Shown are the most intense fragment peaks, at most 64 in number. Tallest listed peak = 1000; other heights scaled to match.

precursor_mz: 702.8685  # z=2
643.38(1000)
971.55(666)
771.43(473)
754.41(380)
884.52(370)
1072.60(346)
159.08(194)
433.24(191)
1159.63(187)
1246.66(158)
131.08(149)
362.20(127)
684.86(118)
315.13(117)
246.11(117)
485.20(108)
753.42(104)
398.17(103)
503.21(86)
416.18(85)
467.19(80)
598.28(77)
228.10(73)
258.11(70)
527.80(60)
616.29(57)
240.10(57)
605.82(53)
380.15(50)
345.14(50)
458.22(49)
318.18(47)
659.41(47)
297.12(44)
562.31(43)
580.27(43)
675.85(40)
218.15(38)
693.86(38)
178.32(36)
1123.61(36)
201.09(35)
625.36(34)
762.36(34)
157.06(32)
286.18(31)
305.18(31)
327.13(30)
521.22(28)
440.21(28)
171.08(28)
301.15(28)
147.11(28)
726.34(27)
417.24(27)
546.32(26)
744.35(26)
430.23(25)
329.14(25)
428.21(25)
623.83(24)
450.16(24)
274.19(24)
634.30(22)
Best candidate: SASSTSIQPIAGSAK
Match confidence: 0.99
Modifications: none | Calculated mass: 1403.7256 Da | Mass error: -2.3 ppm | Bond coverage: 13 of 14 | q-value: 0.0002 | Observed mass: 1403.722 Da | Stretches of unproven order: S1-A2
Fragment ions:
131.08  a2+
147.11  y1+
159.08  b2+
218.15  y2+
228.10  b3-H2O+
246.11  b3+
305.18  y3+
315.13  b4-H2O+
362.20  y4+
416.18  b5-H2O+
430.23  internal-TSIQ
433.24  y5+
503.21  b6-H2O+
521.22  b6+
527.80  y11-H2O++
546.32  y6+
616.29  b7-H2O+
623.83  y13++
625.36  y7-H2O+
634.30  b7+
643.38  y7+
693.86  p-H2O++
744.35  b8-H2O+
753.42  y8-H2O+
754.41  y8-NH3+
762.36  b8+
771.43  y8+
884.52  y9+
971.55  y10+
1072.60  y11+
1159.63  y12+
1246.66  y13+

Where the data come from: Species in the dataset: Yarrowia lipolytica and Rhodotorula toruloides. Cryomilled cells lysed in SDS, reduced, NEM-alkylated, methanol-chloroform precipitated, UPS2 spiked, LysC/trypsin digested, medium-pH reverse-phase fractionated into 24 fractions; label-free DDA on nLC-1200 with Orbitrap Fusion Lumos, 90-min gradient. The protease here was trypsin. Ions fragmented via HCD.